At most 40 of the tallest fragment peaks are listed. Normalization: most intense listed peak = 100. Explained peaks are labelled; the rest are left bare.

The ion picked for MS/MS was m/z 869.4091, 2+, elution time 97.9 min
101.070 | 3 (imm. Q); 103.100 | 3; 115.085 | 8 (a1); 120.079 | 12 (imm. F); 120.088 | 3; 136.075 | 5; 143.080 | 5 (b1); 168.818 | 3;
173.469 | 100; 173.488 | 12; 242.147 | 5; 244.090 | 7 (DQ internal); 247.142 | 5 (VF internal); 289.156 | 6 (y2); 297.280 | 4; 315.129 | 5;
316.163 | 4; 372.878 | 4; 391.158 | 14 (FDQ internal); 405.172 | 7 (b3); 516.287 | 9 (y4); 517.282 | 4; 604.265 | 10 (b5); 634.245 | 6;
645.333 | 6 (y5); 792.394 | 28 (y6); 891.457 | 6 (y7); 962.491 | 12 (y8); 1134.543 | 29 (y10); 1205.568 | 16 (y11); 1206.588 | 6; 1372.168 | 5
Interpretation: [Carbamyl]-VFDQAGDAVFENINR (prob. 80%); or anything else (prob. 20%)
Measured neutral mass: 1736.804 Da

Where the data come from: The sample derives from Labeo rohita. Sample details: material: intestine tissue; treatment: vehicle (PBS injection); time: 48 hours post infection. Protease used: trypsin. The measurements used Orbitrap Fusion as the mass spectrometer and HCD for fragmentation.